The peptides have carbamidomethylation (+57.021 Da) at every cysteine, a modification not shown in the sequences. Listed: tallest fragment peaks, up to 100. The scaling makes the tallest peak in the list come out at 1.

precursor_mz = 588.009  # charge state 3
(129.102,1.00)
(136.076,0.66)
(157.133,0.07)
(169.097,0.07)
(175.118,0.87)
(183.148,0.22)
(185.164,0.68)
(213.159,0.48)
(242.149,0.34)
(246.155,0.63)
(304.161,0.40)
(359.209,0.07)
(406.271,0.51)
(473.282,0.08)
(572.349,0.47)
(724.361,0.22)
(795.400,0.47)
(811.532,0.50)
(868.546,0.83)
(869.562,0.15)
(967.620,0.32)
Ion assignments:
  811.53 y7
  406.27 y7++
  868.55 y8
  967.62 y9
  213.16 b2
  724.36 b8
  795.40 b9
  129.10 y1-H2O
  185.16 a2
Assignment: VLADPGNGAVGPVLELLK 0.90
Monoisotopic mass: 1761.0036 Da
Share of listed intensity explained: 55%
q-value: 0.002
Protein match: phosphomannomutase (cpsG, Q88LZ9)
Organism: Pseudomonas putida
Residues whose order the peaks leave open: V1-L2, A3-G8, P12-K18

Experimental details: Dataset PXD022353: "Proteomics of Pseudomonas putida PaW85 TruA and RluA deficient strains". The biological material was derived from Pseudomonas putida KT2440. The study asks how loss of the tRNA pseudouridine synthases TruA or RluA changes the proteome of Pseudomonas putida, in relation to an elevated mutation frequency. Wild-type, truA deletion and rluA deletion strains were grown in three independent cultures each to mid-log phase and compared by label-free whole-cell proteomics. Experimental condition: strain: PaW85 (KT2440 isogenic); material: whole cells; genotype: truA deletion; medium: M9 glucose + casamino acids; time: mid-log phase. The proteins underwent trypsin digestion. For these measurements the instrument was LTQ Orbitrap XL.